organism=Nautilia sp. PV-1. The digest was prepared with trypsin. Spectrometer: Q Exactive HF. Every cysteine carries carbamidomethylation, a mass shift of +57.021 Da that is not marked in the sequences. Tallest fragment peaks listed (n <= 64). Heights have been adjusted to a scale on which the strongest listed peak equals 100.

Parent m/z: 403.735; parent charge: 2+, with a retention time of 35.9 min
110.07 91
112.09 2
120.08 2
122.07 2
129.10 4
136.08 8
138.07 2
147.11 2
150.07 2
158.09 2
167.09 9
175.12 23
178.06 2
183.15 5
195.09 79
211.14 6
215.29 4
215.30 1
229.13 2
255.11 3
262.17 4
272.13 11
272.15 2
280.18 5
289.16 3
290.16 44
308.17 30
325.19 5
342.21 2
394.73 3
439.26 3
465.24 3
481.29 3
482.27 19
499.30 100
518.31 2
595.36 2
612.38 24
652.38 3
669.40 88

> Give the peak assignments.
- 175.12: y1
- 289.16: y2
- 499.30: y4
- 612.38: y5
- 669.40: y6
- 195.09: b2
- 308.17: b3
- 518.31: b5
- 158.09: y1-NH3
- 272.13: y2-NH3
- 481.29: y4-H2O
- 482.27: y4-NH3
- 595.36: y5-NH3
- 652.38: y6-NH3
- 290.16: b3-H2O
- 167.09: a2
- 280.18: a3
- 394.73: p-H2O^2
- 183.15: internal IP-CO
- 211.14: internal IP
- 325.19: internal PIN
- 110.07: H immonium
- 112.09: R-NH3 immonium

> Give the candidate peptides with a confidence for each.
* HGIPINR | 99%

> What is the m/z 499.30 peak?
m/z 499.30 is identified as y4, representing the last 4 residues (PINR), charge 1+.

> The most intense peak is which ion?
The signal at m/z 499.30 corresponds to y4, namely the last 4 residues (PINR), charge 1+.

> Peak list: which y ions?
y1, y2, y4, y5 and y6.

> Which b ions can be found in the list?
b2, b3 and b5.